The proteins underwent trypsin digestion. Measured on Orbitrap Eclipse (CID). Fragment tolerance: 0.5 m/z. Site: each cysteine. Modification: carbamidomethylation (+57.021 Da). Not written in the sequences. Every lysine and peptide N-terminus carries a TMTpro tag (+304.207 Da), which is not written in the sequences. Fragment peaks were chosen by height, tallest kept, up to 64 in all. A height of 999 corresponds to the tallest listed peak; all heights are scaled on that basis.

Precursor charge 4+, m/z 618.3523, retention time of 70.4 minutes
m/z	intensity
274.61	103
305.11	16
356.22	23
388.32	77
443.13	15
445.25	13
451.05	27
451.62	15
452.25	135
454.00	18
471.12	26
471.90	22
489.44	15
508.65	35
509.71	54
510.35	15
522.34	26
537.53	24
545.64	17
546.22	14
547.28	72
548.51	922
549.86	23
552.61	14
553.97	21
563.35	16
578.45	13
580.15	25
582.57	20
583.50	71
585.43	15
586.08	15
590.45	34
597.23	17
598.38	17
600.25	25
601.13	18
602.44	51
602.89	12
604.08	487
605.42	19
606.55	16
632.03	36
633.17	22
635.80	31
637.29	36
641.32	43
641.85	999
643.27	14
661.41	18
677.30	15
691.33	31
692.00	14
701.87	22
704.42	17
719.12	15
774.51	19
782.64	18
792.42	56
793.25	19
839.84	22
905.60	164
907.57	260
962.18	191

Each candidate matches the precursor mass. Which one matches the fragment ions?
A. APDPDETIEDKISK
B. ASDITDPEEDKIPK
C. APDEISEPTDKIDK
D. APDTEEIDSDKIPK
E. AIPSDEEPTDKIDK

Answer: B
Matched b and y ions by option: 3 for A, 16 for B, 4 for C, 9 for D and 6 for E.

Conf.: 99%
Peak identities: 548.51 y2, 274.61 y2^2, 691.33 b4, 792.42 b5, 907.57 b6, 905.60 b11^2, 962.18 b12^2, 793.25 b5 isotope